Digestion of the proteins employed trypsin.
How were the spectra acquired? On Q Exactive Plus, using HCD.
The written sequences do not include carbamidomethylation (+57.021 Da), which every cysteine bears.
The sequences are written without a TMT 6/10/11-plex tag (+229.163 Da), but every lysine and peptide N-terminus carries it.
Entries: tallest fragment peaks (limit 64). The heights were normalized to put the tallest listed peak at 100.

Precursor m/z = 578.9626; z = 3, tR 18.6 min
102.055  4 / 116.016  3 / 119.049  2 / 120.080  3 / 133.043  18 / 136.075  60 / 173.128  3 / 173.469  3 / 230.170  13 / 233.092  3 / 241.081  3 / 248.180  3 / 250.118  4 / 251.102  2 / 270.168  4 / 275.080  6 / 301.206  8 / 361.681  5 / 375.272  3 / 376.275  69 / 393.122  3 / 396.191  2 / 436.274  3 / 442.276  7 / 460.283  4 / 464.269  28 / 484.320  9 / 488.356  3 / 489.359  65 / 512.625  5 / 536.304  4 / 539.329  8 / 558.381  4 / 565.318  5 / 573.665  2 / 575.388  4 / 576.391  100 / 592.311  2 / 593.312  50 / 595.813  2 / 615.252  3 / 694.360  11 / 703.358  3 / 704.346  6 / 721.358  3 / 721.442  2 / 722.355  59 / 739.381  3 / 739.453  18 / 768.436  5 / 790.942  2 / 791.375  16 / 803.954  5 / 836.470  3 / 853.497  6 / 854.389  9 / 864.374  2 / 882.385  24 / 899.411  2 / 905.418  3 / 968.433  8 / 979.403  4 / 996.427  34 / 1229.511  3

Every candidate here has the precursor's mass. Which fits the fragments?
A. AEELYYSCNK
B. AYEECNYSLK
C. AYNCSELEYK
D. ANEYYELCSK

(B)

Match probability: 99%
Annotation:
* 376.275 = y_1
* 489.359 = y_2
* 576.391 = y_3
* 739.453 = y_4
* 853.497 = y_5
* 301.206 = b_1
* 464.269 = b_2
* 593.312 = b_3
* 722.355 = b_4
* 882.385 = b_5
* 996.427 = b_6
* 558.381 = y_3-H2O
* 721.442 = y_4-H2O
* 836.470 = y_5-NH3
* 704.346 = b_4-H2O
* 864.374 = b_5-H2O
* 979.403 = b_6-NH3
* 436.274 = a_2
* 565.318 = a_3
* 694.360 = a_4
* 854.389 = a_5
* 968.433 = a_6
* 233.092 = internal YS-H2O
* 251.102 = internal YS
* 275.080 = internal CN
* 102.055 = Imm-E
* 133.043 = Imm-C(cam)
* 136.075 = Imm-Y
* 230.170 = cleaved tag